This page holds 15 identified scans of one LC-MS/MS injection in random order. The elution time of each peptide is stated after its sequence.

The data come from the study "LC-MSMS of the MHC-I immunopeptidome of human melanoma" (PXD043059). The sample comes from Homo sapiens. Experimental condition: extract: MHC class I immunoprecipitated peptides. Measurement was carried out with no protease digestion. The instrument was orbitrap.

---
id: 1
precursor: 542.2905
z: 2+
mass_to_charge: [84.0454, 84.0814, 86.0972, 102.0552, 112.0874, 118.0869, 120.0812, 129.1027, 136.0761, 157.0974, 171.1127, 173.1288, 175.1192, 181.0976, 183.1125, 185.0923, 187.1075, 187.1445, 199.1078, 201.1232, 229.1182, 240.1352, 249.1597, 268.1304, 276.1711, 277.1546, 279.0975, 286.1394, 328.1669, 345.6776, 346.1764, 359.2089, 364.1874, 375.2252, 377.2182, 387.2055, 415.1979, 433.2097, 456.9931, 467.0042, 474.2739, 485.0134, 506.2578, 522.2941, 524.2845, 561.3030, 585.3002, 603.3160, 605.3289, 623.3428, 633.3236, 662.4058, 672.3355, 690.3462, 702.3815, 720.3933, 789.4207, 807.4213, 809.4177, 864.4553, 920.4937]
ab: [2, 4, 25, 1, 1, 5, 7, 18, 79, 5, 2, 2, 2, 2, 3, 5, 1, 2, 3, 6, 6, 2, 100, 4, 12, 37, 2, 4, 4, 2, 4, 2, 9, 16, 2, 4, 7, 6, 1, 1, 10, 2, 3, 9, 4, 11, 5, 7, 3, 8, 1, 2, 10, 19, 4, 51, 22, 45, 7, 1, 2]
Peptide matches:
1) YLSPTFKEV 99%
Annotation: 84.0454 immonium E-H2O; 84.0814 immonium K-NH3; 86.0972 immonium L/I; 102.0552 immonium E; 118.0869 y1; 120.0812 immonium F; 136.0761 immonium Y; 157.0974 internal SP-CO; 171.1127 internal PT-CO; 173.1288 internal LS-CO; 181.0976 internal PT-H2O; 183.1125 internal LS-H2O; 185.0923 internal SP; 199.1078 internal PT; 201.1232 internal LS; 229.1182 y2-H2O; 249.1597 a2; 268.1304 internal SPT-H2O; 276.1711 internal FK; 277.1546 b2; 286.1394 internal SPT; 346.1764 b3-H2O; 359.2089 internal TFK-H2O; 364.1874 b3; 375.2252 y3; 377.2182 internal TFK; 433.2097 internal SPTF; 474.2739 internal PTFK; 522.2941 y4; 603.3160 internal PTFKE; 605.3289 y5-H2O; 623.3428 y5; 702.3815 y6-H2O; 720.3933 y6; 789.4207 y7-H2O; 807.4213 y7
RT (min): 62.3

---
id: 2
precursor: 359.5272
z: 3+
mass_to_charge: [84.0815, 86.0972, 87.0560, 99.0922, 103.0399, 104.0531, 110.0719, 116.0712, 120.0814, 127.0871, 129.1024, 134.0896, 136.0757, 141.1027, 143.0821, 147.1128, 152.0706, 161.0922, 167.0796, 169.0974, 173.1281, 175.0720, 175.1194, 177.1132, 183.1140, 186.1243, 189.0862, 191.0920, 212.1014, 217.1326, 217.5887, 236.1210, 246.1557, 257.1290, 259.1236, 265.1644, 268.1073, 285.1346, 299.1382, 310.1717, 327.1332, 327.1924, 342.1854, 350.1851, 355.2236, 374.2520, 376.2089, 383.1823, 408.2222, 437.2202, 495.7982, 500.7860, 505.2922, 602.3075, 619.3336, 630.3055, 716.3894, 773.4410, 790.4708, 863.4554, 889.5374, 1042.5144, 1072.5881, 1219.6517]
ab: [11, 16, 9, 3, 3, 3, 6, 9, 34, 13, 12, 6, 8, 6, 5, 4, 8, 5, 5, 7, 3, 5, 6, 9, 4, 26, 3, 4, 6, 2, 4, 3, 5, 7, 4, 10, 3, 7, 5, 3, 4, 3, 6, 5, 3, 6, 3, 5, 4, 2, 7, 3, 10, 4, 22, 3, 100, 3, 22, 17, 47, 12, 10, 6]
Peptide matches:
1) NVFPNMKAR 99%
Annotation: 84.0815 immonium K-NH3; 87.0560 a1; 104.0531 immonium M; 120.0814 immonium F; 175.1194 y1; 186.1243 a2; 212.1014 internal PN; 246.1557 y2; 310.1717 y5²⁺; 350.1851 y6-NH3²⁺; 374.2520 y3; 505.2922 y4; 602.3075 y5-NH3; 619.3336 y5; 716.3894 y6; 863.4554 y7
RT (min): 44.0

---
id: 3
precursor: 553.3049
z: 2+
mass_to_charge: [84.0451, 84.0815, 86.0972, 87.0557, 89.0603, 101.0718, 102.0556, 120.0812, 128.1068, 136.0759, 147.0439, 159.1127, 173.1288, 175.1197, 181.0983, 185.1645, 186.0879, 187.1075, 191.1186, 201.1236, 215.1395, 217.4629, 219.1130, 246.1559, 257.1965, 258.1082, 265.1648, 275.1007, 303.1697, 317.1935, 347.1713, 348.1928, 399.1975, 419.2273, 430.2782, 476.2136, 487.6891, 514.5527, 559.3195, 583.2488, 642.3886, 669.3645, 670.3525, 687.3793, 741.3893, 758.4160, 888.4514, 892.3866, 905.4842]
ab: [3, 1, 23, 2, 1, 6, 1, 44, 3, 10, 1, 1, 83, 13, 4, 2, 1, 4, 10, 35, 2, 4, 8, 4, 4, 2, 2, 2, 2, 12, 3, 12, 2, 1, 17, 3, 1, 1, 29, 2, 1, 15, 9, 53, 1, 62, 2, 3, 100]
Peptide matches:
1) SIFAQEIAAR 99%
Annotation: 84.0451 immonium E-H2O; 86.0972 immonium L/I; 101.0718 immonium Q; 102.0556 immonium E; 120.0812 immonium F; 173.1288 a2; 175.1197 y1; 191.1186 internal FA-CO; 201.1236 b2; 219.1130 internal FA; 246.1559 y2; 258.1082 internal QE; 317.1935 y3; 347.1713 internal FAQ; 348.1928 b3; 419.2273 b4; 430.2782 y4; 476.2136 internal FAQE; 559.3195 y5; 669.3645 y6-H2O; 670.3525 y6-NH3; 687.3793 y6; 741.3893 y7-NH3; 758.4160 y7; 888.4514 y8-NH3; 905.4842 y8
RT (min): 61.8

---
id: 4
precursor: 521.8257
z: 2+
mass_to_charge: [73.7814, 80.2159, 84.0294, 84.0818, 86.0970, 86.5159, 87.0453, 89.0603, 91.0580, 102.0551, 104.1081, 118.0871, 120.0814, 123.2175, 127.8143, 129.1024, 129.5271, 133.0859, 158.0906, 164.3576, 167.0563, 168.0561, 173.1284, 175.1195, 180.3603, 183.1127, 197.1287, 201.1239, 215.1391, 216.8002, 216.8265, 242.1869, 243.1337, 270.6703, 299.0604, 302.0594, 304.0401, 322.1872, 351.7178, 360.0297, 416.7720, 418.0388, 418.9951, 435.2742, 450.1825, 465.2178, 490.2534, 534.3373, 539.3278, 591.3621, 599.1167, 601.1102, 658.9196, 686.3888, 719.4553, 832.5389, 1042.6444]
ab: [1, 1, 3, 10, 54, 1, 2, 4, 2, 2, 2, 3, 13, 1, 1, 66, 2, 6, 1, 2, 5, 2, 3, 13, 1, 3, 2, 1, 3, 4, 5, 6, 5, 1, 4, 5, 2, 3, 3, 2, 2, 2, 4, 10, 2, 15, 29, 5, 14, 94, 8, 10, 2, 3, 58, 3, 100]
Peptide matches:
1) [Gln->pyro-Glu]-QVIKGVLFR 99%
Annotation: 84.0818 immonium K-NH3; 86.0970 immonium L/I; 120.0814 immonium F; 158.0906 y1-NH3; 175.1195 y1; 183.1127 a2; 242.1869 internal IK; 322.1872 y2; 351.7178 y6-NH3²⁺; 416.7720 y7²⁺; 435.2742 y3; 534.3373 y4; 591.3621 y5; 719.4553 y6; 832.5389 y7; 1042.6444 prec
RT (min): 79.1

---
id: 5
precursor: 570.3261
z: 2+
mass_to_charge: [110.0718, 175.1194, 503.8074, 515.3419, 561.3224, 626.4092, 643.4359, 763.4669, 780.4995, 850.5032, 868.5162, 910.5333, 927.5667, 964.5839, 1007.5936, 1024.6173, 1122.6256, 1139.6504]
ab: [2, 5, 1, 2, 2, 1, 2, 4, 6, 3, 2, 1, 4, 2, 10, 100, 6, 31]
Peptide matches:
1) DPFHKAIRR 99%
Annotation: 110.0718 immonium H; 175.1194 y1; 515.3419 y4; 561.3224 prec-H2O²⁺; 626.4092 y5-NH3; 643.4359 y5; 763.4669 y6-NH3; 780.4995 y6; 910.5333 y7-NH3; 927.5667 y7; 1007.5936 y8-NH3; 1024.6173 y8; 1139.6504 prec
RT (min): 25.7

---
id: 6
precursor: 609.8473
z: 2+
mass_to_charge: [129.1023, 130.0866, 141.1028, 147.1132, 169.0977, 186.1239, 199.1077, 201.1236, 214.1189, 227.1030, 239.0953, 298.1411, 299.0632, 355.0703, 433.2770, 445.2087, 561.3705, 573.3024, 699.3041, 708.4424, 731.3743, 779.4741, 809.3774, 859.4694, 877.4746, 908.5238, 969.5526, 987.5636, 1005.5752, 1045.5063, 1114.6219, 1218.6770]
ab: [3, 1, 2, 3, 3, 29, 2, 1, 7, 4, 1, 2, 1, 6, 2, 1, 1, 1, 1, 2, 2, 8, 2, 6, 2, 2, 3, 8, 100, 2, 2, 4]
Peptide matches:
1) NVPEAFKGTKK 99%
Annotation: 129.1023 y1-H2O; 130.0866 y1-NH3; 147.1132 y1; 186.1239 a2; 199.1077 internal PE-CO; 214.1189 b2; 227.1030 internal PE; 298.1411 internal PEA; 433.2770 y4; 445.2087 internal PEAF; 561.3705 y5; 573.3024 internal PEAFK; 708.4424 y6; 779.4741 y7; 908.5238 y8; 987.5636 y9-H2O; 1005.5752 y9
RT (min): 25.3

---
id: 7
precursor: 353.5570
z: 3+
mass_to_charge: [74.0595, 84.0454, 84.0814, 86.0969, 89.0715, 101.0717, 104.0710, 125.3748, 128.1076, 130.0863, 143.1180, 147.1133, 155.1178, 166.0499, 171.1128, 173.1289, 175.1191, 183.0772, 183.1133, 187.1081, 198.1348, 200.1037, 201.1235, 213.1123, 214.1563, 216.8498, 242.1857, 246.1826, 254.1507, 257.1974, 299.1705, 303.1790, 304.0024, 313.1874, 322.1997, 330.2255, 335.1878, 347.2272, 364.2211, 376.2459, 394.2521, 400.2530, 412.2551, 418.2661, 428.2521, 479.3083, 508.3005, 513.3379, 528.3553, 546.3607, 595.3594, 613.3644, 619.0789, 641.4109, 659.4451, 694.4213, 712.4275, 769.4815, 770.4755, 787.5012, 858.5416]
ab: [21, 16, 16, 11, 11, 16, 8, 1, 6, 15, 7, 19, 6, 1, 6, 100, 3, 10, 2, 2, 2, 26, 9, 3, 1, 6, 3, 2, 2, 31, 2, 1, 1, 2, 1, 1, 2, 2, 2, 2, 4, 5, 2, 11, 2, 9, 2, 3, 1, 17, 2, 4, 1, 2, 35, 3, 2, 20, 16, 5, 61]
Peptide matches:
1) TVAQIKATVK 99%
Annotation: 74.0595 y1²⁺; 84.0454 immonium Q-NH3; 84.0814 immonium K-NH3; 86.0969 immonium L/I; 101.0717 immonium Q; 130.0863 y1-NH3; 143.1180 internal VA-CO; 147.1133 y1; 171.1128 internal VA; 173.1289 a2; 183.1133 b2-H2O; 200.1037 internal AQ; 201.1235 b2; 242.1857 internal IK; 246.1826 y2; 254.1507 b3-H2O; 299.1705 internal VAQ; 313.1874 internal AQI; 330.2255 y6²⁺; 347.2272 y3; 394.2521 y7²⁺; 400.2530 y4-H2O; 412.2551 internal VAQI; 418.2661 y4; 479.3083 y9²⁺; 528.3553 y5-H2O; 546.3607 y5; 641.4109 b6; 659.4451 y6; 694.4213 b7-H2O; 712.4275 b7; 769.4815 y7-H2O; 770.4755 y7-NH3; 787.5012 y7; 858.5416 y8
RT (min): 33.1

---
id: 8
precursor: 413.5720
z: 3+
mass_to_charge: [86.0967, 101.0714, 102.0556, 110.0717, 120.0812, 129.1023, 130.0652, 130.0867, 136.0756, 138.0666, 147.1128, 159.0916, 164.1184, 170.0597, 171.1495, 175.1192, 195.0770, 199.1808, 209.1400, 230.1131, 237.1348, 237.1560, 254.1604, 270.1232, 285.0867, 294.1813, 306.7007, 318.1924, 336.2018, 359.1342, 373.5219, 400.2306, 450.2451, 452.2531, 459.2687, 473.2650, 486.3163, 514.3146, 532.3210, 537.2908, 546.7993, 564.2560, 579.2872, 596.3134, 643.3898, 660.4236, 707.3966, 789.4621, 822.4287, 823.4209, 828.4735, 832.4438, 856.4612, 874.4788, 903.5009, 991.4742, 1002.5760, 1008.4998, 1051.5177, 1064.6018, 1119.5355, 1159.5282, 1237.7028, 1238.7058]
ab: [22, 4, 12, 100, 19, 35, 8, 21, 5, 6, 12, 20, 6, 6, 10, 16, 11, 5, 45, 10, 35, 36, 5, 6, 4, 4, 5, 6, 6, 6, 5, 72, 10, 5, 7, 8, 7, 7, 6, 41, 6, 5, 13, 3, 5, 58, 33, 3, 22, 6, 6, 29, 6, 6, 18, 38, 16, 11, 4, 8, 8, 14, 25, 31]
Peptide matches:
1) HVVNEPRIFK 99%
Annotation: 86.0967 immonium L/I; 102.0556 immonium E; 110.0717 immonium H; 120.0812 immonium F; 129.1023 y1-H2O; 130.0867 y1-NH3; 147.1128 y1; 209.1400 a2; 237.1348 b2; 254.1604 internal PR; 294.1813 y2; 318.1924 b3-H2O; 336.2018 b3; 450.2451 b4; 452.2531 y7²⁺; 473.2650 b8²⁺; 514.3146 internal PRIF; 546.7993 b9²⁺; 579.2872 b5; 643.3898 y5-NH3; 660.4236 y5; 789.4621 y6; 832.4438 b7; 903.5009 y7; 1002.5760 y8; 1238.7058 prec
RT (min): 41.1

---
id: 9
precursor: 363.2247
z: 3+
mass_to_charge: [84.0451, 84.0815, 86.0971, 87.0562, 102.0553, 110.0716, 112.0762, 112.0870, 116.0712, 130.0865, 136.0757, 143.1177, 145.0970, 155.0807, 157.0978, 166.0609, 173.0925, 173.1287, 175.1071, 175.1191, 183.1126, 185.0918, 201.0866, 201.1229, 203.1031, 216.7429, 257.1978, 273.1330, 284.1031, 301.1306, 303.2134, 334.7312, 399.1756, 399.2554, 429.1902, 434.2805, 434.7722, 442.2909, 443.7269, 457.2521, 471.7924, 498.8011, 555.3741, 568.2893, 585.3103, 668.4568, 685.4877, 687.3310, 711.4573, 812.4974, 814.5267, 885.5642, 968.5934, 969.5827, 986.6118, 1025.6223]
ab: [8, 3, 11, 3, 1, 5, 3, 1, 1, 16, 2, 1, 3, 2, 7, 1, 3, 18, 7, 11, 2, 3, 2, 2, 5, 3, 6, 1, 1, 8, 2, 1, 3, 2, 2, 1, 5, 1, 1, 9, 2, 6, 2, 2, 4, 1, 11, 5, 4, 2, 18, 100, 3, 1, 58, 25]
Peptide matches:
1) TTAELIRKR 99%
Annotation: 84.0451 immonium E-H2O; 84.0815 immonium K-NH3; 86.0971 immonium L/I; 102.0553 immonium E; 112.0870 immonium R-NH3; 145.0970 internal TA-CO; 155.0807 internal TA-H2O; 173.0925 internal TA; 175.1071 a2; 175.1191 y1; 185.0918 b2-H2O; 201.0866 internal AE; 203.1031 b2; 303.2134 y2; 334.7312 y5-NH3²⁺; 399.2554 y6-NH3²⁺; 434.2805 y7-H2O²⁺; 434.7722 y7-NH3²⁺; 442.2909 y3-NH3; 555.3741 y4-NH3; 668.4568 y5-NH3; 685.4877 y5; 814.5267 y6; 885.5642 y7; 968.5934 y8-H2O; 969.5827 y8-NH3; 986.6118 y8
RT (min): 23.7

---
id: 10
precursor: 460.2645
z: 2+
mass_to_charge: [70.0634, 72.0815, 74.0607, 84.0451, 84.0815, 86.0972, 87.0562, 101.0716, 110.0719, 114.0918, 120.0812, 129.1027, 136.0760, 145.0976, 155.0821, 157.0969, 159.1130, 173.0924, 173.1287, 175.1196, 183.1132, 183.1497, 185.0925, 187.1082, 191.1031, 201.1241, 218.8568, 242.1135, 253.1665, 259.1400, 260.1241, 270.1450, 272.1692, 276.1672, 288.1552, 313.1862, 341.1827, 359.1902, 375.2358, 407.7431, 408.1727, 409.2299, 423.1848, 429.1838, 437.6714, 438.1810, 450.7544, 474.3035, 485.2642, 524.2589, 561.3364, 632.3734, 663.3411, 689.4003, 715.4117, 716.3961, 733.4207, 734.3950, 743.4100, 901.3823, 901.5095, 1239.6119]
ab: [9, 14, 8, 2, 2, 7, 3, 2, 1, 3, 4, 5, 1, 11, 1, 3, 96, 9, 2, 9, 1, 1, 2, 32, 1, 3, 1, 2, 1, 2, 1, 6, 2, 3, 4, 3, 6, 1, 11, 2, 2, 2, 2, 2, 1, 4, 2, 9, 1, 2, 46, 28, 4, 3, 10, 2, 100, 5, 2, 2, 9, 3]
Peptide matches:
1) SVTASVVTR 99%
Annotation: 72.0815 immonium V; 74.0607 immonium T; 145.0976 internal TA-CO; 155.0821 internal TA-H2O; 159.1130 a2; 173.0924 internal TA; 173.1287 internal VT-CO; 175.1196 y1; 183.1132 internal VT-H2O; 187.1082 b2; 201.1241 internal VT; 242.1135 internal TAS-H2O; 259.1400 y2-NH3; 260.1241 internal TAS; 270.1450 b3-H2O; 272.1692 y5-H2O²⁺; 276.1672 y2; 288.1552 b3; 341.1827 b4-H2O; 359.1902 b4; 375.2358 y3; 407.7431 y8-H2O²⁺; 474.3035 y4; 561.3364 y5; 632.3734 y6; 715.4117 y7-H2O; 716.3961 y7-NH3; 733.4207 y7
RT (min): 35.9

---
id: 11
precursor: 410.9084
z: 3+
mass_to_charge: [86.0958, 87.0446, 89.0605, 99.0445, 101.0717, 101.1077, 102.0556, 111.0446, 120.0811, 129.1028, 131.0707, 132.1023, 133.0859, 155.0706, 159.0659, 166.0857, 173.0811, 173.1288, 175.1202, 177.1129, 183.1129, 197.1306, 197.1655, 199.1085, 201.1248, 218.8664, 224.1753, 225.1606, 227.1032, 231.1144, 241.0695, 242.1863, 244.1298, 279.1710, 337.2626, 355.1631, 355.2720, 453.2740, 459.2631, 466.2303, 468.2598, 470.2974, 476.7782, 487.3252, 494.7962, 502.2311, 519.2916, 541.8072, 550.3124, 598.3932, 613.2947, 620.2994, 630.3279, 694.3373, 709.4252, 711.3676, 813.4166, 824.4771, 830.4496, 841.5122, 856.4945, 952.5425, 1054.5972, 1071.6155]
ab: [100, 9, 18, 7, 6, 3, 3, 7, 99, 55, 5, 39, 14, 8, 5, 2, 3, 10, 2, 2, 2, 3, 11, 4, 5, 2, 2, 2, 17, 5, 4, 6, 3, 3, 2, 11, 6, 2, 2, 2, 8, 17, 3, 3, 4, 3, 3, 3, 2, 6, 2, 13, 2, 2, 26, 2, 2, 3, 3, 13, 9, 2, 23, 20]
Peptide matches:
1) KLLDKPEQFL 99%
Annotation: 86.0958 immonium L/I; 101.0717 immonium Q; 101.1077 a1; 102.0556 immonium E; 120.0811 immonium F; 132.1023 y1; 199.1085 internal PE-CO; 224.1753 b2-H2O; 225.1606 b2-NH3; 227.1032 internal PE; 242.1863 b2; 244.1298 internal DK; 279.1710 y2; 337.2626 b3-H2O; 355.1631 internal PEQ; 355.2720 b3; 453.2740 b4-NH3; 468.2598 b8-NH3²⁺; 470.2974 b4; 476.7782 b8²⁺; 502.2311 internal PEQF; 550.3124 b9²⁺; 598.3932 b5; 952.5425 b8
RT (min): 65.2

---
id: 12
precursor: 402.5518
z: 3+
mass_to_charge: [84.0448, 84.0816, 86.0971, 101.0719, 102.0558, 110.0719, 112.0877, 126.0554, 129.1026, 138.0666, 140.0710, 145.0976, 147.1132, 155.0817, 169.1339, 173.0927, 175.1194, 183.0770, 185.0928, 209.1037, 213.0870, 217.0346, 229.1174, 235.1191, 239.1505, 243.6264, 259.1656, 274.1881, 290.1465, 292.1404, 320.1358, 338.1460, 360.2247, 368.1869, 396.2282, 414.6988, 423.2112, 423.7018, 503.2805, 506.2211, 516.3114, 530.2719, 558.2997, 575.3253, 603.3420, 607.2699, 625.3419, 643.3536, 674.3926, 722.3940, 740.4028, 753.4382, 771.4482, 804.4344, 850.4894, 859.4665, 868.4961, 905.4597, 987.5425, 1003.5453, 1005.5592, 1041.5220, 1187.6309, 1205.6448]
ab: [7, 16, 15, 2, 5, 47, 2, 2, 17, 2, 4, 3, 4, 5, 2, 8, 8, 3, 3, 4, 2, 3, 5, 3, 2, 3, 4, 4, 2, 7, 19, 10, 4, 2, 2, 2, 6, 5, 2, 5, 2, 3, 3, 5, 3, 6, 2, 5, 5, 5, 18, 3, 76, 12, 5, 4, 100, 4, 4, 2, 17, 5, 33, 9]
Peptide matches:
1) EAHPPVGRGTGK 99%
Annotation: 84.0448 immonium E-H2O; 84.0816 immonium K-NH3; 102.0558 a1; 110.0719 immonium H; 112.0877 immonium R-NH3; 129.1026 y1-H2O; 147.1132 y1; 173.0927 a2; 183.0770 b2-H2O; 209.1037 internal AH; 235.1191 internal HP; 320.1358 b3-H2O; 338.1460 b3; 503.2805 y10²⁺; 530.2719 b11²⁺; 558.2997 y6-NH3; 575.3253 y6; 674.3926 y7; 753.4382 y8-H2O; 771.4482 y8; 850.4894 y9-H2O; 868.4961 y9; 987.5425 y10-H2O; 1005.5592 y10; 1041.5220 b11-H2O; 1205.6448 prec
RT (min): 15.9

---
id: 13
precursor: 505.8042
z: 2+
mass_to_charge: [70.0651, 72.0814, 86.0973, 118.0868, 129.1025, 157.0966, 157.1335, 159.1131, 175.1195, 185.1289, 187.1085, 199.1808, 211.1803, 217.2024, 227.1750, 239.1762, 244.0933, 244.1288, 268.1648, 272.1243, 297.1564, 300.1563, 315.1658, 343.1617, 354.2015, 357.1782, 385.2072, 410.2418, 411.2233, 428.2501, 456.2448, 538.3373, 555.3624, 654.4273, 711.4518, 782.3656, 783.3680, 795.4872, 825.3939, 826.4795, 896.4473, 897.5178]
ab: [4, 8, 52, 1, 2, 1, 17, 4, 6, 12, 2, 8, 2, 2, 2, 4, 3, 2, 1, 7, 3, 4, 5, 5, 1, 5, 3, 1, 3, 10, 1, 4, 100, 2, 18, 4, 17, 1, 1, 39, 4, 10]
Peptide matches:
1) LADGVPVALR 99%
Annotation: 70.0651 immonium P; 72.0814 immonium V; 86.0973 immonium L/I; 129.1025 internal GV-CO; 157.0966 internal GV; 157.1335 a2; 175.1195 y1; 185.1289 b2; 244.0933 internal ADG; 268.1648 internal PVA; 272.1243 internal DGV; 300.1563 b3; 343.1617 internal ADGV; 357.1782 b4; 428.2501 a5; 456.2448 b5; 538.3373 y5-NH3; 555.3624 y5; 654.4273 y6; 711.4518 y7; 826.4795 y8; 897.5178 y9
RT (min): 61.7

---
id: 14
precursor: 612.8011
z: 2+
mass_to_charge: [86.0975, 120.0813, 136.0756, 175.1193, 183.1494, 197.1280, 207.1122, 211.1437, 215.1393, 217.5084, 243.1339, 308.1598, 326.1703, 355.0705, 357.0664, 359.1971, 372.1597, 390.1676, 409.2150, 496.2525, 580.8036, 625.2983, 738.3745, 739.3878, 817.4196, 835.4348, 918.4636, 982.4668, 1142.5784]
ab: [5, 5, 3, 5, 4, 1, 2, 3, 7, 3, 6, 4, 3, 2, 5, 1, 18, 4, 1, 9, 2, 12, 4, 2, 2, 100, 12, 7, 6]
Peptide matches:
1) ELM[Oxidation]PLESAYR 99%
Annotation: 86.0975 immonium L/I; 136.0756 immonium Y; 175.1193 y1; 183.1494 internal PL-CO; 211.1437 internal PL; 215.1393 a2; 243.1339 b2; 326.1703 b3-CH4SO; 372.1597 b3-H2O; 390.1676 b3; 409.2150 y3; 496.2525 y4; 580.8036 prec-CH4SO²⁺; 625.2983 y5; 738.3745 y6; 817.4196 y7-H2O; 835.4348 y7; 918.4636 y8-CH4SO; 982.4668 y8
RT (min): 55.6

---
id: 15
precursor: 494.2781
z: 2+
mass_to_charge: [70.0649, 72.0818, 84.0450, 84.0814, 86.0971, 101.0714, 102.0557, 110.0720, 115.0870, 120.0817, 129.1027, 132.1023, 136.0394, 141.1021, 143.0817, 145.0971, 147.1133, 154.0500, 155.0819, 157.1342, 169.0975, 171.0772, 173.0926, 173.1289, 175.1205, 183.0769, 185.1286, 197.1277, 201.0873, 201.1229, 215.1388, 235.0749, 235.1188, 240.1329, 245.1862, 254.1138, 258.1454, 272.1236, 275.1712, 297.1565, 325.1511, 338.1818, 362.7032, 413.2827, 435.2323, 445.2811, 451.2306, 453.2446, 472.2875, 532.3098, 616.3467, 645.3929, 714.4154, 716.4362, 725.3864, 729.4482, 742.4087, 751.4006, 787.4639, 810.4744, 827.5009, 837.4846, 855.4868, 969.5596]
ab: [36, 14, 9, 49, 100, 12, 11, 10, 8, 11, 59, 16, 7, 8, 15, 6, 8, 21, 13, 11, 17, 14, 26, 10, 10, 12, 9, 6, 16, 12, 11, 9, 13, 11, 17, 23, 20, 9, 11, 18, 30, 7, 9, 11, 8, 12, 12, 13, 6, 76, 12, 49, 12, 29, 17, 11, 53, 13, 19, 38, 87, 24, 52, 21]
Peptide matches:
1) EAAAISGLQK 99%
Annotation: 84.0450 immonium E-H2O; 84.0814 immonium K-NH3; 86.0971 immonium L/I; 101.0714 immonium Q; 102.0557 a1; 129.1027 y1-H2O; 147.1133 y1; 173.0926 a2; 183.0769 b2-H2O; 201.0873 b2; 254.1138 b3-H2O; 258.1454 y2-NH3; 272.1236 b3; 275.1712 y2; 325.1511 b4-H2O; 445.2811 y4; 532.3098 y5; 645.3929 y6; 716.4362 y7; 787.4639 y8
RT (min): 40.6